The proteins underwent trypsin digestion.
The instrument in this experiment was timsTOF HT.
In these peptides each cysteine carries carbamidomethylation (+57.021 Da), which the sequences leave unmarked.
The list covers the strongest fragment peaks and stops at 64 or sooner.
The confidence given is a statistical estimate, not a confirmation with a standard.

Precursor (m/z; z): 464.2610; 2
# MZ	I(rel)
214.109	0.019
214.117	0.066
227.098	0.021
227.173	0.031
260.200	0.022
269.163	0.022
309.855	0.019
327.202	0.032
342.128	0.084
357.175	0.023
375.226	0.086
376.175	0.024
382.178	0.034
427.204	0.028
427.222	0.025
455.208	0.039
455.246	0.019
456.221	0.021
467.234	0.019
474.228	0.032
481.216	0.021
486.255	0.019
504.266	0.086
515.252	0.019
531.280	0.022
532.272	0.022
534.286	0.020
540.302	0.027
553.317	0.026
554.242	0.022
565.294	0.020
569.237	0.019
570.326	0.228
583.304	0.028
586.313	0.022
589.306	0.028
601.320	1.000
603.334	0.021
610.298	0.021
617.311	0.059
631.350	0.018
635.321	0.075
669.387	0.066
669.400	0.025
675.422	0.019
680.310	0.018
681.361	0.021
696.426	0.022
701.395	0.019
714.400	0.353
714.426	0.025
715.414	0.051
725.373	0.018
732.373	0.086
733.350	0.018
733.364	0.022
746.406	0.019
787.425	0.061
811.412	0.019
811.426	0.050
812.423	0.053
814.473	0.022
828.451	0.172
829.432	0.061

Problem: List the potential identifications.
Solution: VNIPEDLK (very high, 99%)

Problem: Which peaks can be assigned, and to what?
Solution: 260.200 (y2) | 375.226 (y3) | 504.266 (y4) | 601.320 (y5) | 714.400 (y6) | 828.451 (y7) | 214.117 (b2) | 327.202 (b3) | 486.255 (y4-H2O) | 583.304 (y5-H2O) | 811.426 (y7-NH3) | 342.128 (internal PED)

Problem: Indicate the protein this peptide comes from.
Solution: Probable glycine cleavage system H protein (gcvH, A0ABY6HRU6), residues 2 to 9.

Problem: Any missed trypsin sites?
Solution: Zero missed sites.

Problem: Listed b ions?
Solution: b2 and b3.